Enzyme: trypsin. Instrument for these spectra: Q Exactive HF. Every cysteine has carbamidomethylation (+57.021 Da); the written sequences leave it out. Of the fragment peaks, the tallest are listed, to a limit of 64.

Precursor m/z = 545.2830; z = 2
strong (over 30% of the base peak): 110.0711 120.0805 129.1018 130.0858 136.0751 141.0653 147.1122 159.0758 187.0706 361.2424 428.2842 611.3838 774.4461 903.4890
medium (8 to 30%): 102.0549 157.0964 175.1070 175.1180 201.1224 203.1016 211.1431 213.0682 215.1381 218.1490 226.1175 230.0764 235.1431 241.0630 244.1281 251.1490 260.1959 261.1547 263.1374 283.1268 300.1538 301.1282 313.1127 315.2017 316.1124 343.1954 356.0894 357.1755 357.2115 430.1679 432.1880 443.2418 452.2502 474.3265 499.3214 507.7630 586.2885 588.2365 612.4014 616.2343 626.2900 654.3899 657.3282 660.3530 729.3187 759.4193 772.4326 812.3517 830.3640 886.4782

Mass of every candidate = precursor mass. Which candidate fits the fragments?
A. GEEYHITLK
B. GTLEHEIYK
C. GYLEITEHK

A

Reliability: 0.99
What each peak is: 147.1122 -> y1+, 260.1959 -> y2+, 361.2424 -> y3+, 474.3265 -> y4+, 611.3838 -> y5+, 774.4461 -> y6+, 903.4890 -> y7+, 452.2502 -> y7++, 187.0706 -> b2+, 316.1124 -> b3+, 616.2343 -> b5+, 729.3187 -> b6+, 830.3640 -> b7+, 129.1018 -> y1-H2O+, 130.0858 -> y1-NH3+, 443.2418 -> y7-H2O++, 507.7630 -> y8-H2O++, 812.3517 -> b7-H2O+, 159.0758 -> a2+, 588.2365 -> a5+, 215.1381 -> int(IT), 251.1490 -> int(HI), 301.1282 -> int(YH), 430.1679 -> int(EYH), 102.0549 -> imm E, 110.0711 -> imm H, 136.0751 -> imm Y